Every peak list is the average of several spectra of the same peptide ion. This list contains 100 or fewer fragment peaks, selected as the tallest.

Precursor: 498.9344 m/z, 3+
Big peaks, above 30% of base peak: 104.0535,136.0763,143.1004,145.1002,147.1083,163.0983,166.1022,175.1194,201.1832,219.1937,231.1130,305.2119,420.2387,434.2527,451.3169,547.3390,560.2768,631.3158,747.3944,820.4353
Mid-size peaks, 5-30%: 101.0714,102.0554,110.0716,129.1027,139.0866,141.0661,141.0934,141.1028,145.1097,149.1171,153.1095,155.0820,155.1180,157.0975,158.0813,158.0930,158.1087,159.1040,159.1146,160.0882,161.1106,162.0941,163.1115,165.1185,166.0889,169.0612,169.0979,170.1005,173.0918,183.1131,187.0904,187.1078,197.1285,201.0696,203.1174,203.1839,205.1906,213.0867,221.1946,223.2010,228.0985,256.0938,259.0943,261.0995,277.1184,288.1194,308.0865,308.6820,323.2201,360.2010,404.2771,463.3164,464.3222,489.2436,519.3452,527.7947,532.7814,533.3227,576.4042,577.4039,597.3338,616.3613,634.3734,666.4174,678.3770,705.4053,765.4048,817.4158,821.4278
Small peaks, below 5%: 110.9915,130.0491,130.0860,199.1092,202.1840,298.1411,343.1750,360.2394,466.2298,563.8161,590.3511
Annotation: 101.0714 is imm. Q; 102.0554 is imm. E; 104.0535 is imm. M; 158.0930 is y_1-17; 175.1194 is y_1; 305.2119 is tag ion; 343.1750 is y_3-17; 360.2010 is y_3; 434.2527 is b_1; 489.2436 is y_4; 519.3452 is a_2; 547.3390 is b_2; 560.2768 is y_5; 631.3158 is y_6; 678.3770 is b_3; 747.3944 is b_4-18; 765.4048 is b_4; 817.4158 is y_8
Candidates, best first: {"(+304.21)-ELMSVAAEGQR": 0.99}
Formula: C55[13C]7H107N18[15N]O21S; Theoretical neutral mass: 1493.7815 Da; Explained intensity: 27%; Bond coverage: 9 of 10; Species: Escherichia coli

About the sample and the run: The material is from Escherichia coli. How were the ions fragmented? By HCD.